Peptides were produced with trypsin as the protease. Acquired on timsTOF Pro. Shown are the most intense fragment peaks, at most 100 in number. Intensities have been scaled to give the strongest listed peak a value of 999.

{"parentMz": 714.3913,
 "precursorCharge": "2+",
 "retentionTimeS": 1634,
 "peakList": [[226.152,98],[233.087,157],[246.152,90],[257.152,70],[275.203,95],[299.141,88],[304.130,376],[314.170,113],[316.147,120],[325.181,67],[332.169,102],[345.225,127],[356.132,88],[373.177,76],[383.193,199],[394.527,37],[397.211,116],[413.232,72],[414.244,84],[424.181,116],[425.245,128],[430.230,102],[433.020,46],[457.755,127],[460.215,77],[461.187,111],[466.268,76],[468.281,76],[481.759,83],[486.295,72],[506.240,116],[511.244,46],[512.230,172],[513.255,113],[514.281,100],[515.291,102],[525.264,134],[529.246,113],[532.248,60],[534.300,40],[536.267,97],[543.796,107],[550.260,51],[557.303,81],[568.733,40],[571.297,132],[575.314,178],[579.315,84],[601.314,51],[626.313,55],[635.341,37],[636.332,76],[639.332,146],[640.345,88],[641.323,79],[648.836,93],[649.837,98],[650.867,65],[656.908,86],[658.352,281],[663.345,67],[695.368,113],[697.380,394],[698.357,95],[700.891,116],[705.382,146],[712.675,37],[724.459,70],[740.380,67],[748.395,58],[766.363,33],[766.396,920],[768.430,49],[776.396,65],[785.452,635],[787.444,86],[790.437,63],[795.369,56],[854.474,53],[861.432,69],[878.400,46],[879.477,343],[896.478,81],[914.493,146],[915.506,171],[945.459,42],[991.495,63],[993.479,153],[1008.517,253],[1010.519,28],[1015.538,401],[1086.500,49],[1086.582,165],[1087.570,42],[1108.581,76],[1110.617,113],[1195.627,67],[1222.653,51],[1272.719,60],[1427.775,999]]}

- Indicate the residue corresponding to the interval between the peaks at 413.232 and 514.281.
  Measured gap 101.049 versus residue mass 101.048: a match to threonine (T).

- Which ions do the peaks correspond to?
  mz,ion
275.203,y2
413.232,b4
457.755,y8++
486.295,a5
514.281,b5
543.796,y10++
557.303,y5-H2O
575.314,y5
626.313,b6-NH3
648.836,y12-H2O++
705.382,p-H2O++
740.380,b7
768.430,y7-NH3
785.452,y7
896.478,y8-H2O
914.493,y8
1015.538,y9
1086.582,y10
1427.775,p

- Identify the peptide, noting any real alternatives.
  IDLATQ(deam)PIGQDKK, probability 0.99

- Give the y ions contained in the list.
  y2, y5, y7, y8, y9 and y10.

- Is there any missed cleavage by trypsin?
  The count is 1, after K12.